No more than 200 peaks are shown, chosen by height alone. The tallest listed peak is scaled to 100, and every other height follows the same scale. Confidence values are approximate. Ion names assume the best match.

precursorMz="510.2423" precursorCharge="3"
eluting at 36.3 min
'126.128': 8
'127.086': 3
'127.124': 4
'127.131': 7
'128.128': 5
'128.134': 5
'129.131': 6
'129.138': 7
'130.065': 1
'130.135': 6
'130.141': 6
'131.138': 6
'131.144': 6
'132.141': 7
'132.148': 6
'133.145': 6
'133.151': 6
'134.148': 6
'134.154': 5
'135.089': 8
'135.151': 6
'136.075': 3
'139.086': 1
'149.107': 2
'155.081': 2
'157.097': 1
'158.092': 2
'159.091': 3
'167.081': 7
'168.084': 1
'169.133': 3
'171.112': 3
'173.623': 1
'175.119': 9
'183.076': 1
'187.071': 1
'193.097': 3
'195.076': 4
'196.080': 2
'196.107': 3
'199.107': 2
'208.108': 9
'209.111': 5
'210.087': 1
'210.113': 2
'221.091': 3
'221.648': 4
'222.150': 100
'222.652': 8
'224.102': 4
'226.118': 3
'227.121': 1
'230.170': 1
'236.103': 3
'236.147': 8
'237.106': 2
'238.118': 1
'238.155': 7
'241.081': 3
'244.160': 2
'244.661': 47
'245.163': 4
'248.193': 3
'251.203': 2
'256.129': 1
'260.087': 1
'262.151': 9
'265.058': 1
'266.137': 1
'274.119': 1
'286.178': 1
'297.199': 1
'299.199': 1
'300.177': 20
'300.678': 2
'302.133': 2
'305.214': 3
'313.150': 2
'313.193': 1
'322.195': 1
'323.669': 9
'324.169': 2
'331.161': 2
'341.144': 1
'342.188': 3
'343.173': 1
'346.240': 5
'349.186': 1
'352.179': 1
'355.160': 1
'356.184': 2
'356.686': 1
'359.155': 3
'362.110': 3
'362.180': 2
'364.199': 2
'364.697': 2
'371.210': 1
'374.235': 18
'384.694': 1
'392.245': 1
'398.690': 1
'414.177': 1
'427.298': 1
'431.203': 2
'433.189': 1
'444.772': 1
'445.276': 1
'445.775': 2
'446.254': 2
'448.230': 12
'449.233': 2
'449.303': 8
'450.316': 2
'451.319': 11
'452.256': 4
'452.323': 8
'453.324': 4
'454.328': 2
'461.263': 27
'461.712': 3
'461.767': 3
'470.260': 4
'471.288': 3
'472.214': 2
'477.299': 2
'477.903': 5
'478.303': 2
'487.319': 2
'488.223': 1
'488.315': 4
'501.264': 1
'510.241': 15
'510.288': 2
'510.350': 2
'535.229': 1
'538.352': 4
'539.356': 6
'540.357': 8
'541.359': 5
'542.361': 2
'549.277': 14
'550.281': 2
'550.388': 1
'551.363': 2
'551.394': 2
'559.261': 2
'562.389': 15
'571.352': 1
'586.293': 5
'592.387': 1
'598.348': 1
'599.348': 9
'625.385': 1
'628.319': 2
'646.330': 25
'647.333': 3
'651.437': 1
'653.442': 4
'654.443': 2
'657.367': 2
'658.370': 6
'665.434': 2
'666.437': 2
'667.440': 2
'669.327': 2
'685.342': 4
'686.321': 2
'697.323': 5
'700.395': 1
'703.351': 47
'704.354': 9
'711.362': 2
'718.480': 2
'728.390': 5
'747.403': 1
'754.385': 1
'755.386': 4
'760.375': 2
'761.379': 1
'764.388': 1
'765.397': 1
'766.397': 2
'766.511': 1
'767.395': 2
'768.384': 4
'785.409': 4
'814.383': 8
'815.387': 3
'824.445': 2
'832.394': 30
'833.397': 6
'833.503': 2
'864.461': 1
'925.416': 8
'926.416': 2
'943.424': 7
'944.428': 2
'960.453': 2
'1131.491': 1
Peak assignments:
- reporter ion, 126.13
- reporter ion, 127.12
- reporter ion, 127.13
- reporter ion, 128.13
- reporter ion, 128.13
- reporter ion, 129.13
- reporter ion, 129.14
- reporter ion, 130.14
- reporter ion, 130.14
- reporter ion, 131.14
- reporter ion, 131.14
- reporter ion, 132.14
- reporter ion, 132.15
- reporter ion, 133.15
- reporter ion, 133.15
- reporter ion, 134.15
- reporter ion, 134.15
- reporter ion, 135.15
- y1-NH3, 158.09
- immonium W, 159.09
- y1, 175.12
- int GPT-H2O, 238.12
- int GPT, 256.13
- y2, 262.15
- y4-H2O^2+, 266.14
- intact tag, 305.21
- y5^2+, 323.67
- y5^2+ isotope, 324.17
- y6-H2O^2+, 343.17
- y6^2+, 352.18
- int PQE, 355.16
- y3-NH3, 431.20
- y3, 448.23
- y3 isotope, 449.23
- b2-H3PO4, 471.29
- b1, 472.21
- precursor^3+, 510.24
- y4, 549.28
- y4 isotope, 550.28
- b3-H3PO4, 599.35
- y5-H2O, 628.32
- y5, 646.33
- y5 isotope, 647.33
- a3, 669.33
- y6-H2O, 685.34
- y6-NH3, 686.32
- b3, 697.32
- y6, 703.35
- y6 isotope, 704.35
- b4-H3PO4, 728.39
- b5-H3PO4, 785.41
- y7-H2O, 814.38
- y7-H2O isotope, 815.39
- y7, 832.39
- y7 isotope, 833.40
- y8-NH3, 943.42
- y8-NH3 isotope, 944.43
- y8, 960.45
Candidate: (+304.21)-S(+79.97)PQEGPTWSR
Assignment confidence: 99%
Alternative assignments: none
Modifications: a TMTpro tag on the N-terminus and phosphorylation on S1
Molecular formula: C57[13C]7H99N16[15N]2O23P
Calculated monoisotopic mass: 1527.7044 Da
Mass error: +0.5 ppm
Share of listed intensity explained: 39%
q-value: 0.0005
Source protein: Centrosomal protein of 170 kDa protein B (CEP170B, Q9Y4F5)
Protein positions: 772-781
Measured neutral mass: 1527.705 Da

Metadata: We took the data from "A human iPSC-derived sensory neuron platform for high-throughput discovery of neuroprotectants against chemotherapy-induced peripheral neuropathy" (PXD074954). Species: Homo sapiens. The sample: run type: fraction series; extract: Fe-NTA phosphopeptide enrichment; fraction: 19. Enzyme: trypsin. Fragmentation was carried out by HCD, with Orbitrap Ascend as the instrument.